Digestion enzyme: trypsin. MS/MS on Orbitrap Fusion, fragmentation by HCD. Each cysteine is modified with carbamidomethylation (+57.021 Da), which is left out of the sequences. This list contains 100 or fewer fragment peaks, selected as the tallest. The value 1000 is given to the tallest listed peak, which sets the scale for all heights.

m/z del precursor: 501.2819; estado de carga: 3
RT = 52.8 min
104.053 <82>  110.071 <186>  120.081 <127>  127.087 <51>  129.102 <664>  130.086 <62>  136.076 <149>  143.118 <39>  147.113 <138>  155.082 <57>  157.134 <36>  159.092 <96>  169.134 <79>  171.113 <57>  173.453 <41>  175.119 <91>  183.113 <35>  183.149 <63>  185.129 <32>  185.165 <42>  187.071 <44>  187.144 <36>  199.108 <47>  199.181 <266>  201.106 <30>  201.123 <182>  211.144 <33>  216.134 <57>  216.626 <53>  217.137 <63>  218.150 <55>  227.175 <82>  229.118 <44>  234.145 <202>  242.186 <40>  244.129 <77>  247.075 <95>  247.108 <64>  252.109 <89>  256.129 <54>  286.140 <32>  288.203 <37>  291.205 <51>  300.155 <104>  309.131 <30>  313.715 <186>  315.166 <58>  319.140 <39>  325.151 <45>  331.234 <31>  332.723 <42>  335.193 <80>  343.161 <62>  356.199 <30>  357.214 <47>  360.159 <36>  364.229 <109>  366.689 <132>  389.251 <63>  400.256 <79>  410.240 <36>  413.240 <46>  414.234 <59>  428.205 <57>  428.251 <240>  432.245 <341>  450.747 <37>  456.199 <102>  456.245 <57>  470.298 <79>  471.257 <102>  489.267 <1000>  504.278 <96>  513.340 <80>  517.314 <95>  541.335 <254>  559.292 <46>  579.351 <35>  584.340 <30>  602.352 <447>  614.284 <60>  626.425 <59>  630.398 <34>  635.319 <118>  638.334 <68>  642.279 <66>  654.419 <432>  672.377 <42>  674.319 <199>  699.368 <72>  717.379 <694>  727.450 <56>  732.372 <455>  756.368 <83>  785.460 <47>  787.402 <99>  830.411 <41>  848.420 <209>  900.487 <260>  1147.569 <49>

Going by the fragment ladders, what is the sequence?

The precursor has m/z 501.2819 and charge 3+, which gives a neutral mass of 1500.824 Da.

In the y series, reading runs from the C-terminus and begins at water plus a proton (19.018):
y1 147.113: +128.095 = K
y2 234.145: +87.032 = S
y3 335.193: +101.048 = T
y4 432.245: +97.052 = P
y5 489.267: +57.022 = G
y6 602.352: +113.085 = L/I
y7 717.379: +115.027 = D
y8 848.420: +131.041 = M
y 1147.569: +299.149 = possibly L/I + W (order not shown)
Final y -> MH+: 354.26 = an open gap

The b-ion series, read from the N-terminus, with a start of 1.007 (one proton):
b2 227.175: +226.168 = a gap consistent with L/I + L/I
b4 470.298: +243.123 = possibly D + K, or R + S (order not shown)
b5 541.335: +71.037 = A
b6 654.419: +113.084 = L/I
b7 785.460: +131.041 = M
b8 900.487: +115.027 = D

Between the cleavages of b 227.175 and y 1147.569, by the precursor mass: 128.09 = K
Between the cleavages of b 470.298 and y 1147.569, by the precursor mass: 115.03 = D

Result: [226.168 Da]KDALMDLGPTSK, incomplete where a mass is shown. Any L could be I.

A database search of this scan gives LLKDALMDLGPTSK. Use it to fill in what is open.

Gap 226.168 -> LL (226.168)
Calculated mass 1500.822 Da; observed 1500.824 Da.

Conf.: 0.99
Peak identities: imm(M) at 104.05; GP-28 internal at 127.09; y1-18 at 129.10; y1-17 at 130.09; LG-28 internal at 143.12; y1 at 147.11; GP internal at 155.08; AL-28 internal at 157.13; b3-18^2 at 169.13; LG internal at 171.11; AL internal at 185.13; DA internal at 187.07; PT internal at 199.11; a2 at 199.18; DL-28 internal at 201.12; y2-18 at 216.13; y4^2 at 216.63; b2 at 227.18; DL internal at 229.12; y2 at 234.15; LK internal at 242.19; KD internal at 244.13; MD internal at 247.08; GPT internal at 256.13; DLG internal at 286.14; DAL internal at 300.16; KDA internal at 315.17; y3 at 335.19; GPTS internal at 343.16; LKD internal at 357.21; LMD internal at 360.16; y4-18 at 414.23; LKDA internal at 428.25; y4 at 432.25; b8^2 at 450.75; b4 at 470.30; y5-18 at 471.26; y5 at 489.27; a5 at 513.34; b5 at 541.34; y6-18 at 584.34; y6 at 602.35; a6 at 626.43; y12^2 at 638.33; b6 at 654.42; y7-18 at 699.37; y7 at 717.38; b7 at 785.46; y8-18 at 830.41; y8 at 848.42; b8 at 900.49; y11 at 1147.57
Probable second peptide in the scan: HNGFWKPMDTLR, 3+, precursor 501.25. Ions: y1 at 175.12; b2 at 252.11; y2 at 288.20; b3 at 309.13; y3 at 389.25; b4 at 456.20; y4 at 504.28; y5 at 635.32; b5 at 642.28; y6 at 732.37